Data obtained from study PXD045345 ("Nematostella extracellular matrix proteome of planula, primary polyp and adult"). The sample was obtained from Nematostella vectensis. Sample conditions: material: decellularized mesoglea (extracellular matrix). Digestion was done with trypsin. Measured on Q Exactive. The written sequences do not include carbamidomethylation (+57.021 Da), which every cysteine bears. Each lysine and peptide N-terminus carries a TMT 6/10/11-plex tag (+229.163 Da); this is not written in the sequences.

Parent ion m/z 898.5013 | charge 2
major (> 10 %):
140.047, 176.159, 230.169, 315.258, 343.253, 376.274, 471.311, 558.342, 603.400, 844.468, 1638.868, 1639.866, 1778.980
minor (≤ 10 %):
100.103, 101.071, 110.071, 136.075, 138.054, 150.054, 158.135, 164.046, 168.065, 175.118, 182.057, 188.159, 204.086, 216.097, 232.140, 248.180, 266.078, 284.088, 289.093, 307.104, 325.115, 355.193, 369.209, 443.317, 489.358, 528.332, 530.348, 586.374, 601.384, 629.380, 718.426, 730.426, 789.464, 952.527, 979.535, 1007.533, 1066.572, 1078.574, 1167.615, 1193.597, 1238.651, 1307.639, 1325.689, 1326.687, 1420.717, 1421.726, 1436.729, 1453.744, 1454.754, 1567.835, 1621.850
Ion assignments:
376.274,y1
489.358,y2
603.400,y3
718.426,y4
789.464,y5
952.527,y6
1066.572,y7
1167.615,y8
1238.651,y9
1325.689,y10
1453.744,y11
343.253,b1
471.311,b2
558.342,b3
629.380,b4
730.426,b5
844.468,b6
1007.533,b7
1078.574,b8
1193.597,b9
1307.639,b10
1420.717,b11
586.374,y3-17
1436.729,y11-17
315.258,a1
443.317,a2
530.348,a3
601.384,a4
979.535,a7
216.097,int QS
101.071,Q immonium
136.075,Y immonium
230.169,whole tag
Suggested sequence: IQSATNYADNIK (very strong)
Mods: only the fixed ones
Molecular formula: C73[13C]8H132N18[15N]2O25
Precursor mass error: -0.1 ppm
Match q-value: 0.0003
Protein's organism: Nematostella vectensis
Precursor neutral mass: 1794.988 Da
Order not fixed by the main ion series: none